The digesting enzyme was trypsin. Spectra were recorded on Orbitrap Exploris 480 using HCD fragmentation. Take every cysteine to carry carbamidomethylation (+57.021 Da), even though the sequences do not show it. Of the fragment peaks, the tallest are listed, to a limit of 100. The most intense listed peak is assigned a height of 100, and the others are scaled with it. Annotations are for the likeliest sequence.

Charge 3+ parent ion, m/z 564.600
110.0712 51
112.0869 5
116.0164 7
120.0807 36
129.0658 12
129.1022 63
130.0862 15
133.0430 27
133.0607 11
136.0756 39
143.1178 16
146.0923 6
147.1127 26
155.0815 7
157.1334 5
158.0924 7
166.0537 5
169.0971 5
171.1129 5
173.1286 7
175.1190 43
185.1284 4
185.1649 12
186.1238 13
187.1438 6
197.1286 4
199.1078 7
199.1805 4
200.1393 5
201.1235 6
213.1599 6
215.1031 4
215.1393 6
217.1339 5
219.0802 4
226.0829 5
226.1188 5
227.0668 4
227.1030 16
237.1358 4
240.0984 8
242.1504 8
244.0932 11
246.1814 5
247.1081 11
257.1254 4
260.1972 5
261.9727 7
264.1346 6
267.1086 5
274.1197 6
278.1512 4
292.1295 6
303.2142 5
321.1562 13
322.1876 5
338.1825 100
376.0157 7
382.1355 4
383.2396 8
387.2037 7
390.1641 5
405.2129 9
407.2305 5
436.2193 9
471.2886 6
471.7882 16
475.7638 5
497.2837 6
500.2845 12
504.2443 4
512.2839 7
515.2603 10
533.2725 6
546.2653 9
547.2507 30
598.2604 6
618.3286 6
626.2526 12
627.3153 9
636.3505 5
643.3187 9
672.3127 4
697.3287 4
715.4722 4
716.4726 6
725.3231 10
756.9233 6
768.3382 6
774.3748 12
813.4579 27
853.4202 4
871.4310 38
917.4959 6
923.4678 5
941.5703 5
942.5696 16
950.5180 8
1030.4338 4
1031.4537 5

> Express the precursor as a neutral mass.
1690.778 Da, calculated as (m/z − 1.00728) × 3.

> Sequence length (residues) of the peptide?
13 residues.

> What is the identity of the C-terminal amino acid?
K, that is, lysine.

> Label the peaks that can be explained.
147.1127 is y1 +K, 246.1814 is y2 +V, 383.2396 is y3 +H, 512.2839 is y4 +E, 627.3153 is y5 +D, 774.3748 is y6 +F, 871.4310 is y7 +P, 436.2193 is y7++, 1031.4537 is y8 +C, 292.1295 is b2 +QY, 405.2129 is b3 +L, 533.2725 is b4 +Q, 129.1022 is y1-H2O, 130.0862 is y1-NH3, 853.4202 is y7-H2O, 274.1197 is b2-H2O, 387.2037 is b3-H2O, 515.2603 is b4-H2O, 643.3187 is b5-H2O, 264.1346 is a2, 382.1355 is internal DEH, 626.2526 is internal PFDEH, 725.3231 is internal PFDEHV, 110.0712 is imm(H), 120.0807 is imm(F), 133.0430 is imm(C(cam)), 136.0756 is imm(Y)

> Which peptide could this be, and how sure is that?
QYLQQCPFDEHVK
Confidence: 99%

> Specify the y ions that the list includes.
y1, y2, y3, y4, y5, y6, y7 and y8.

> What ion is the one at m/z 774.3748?
What appears at m/z 774.3748 is y6, namely the last 6 residues (FDEHVK), charge 1+.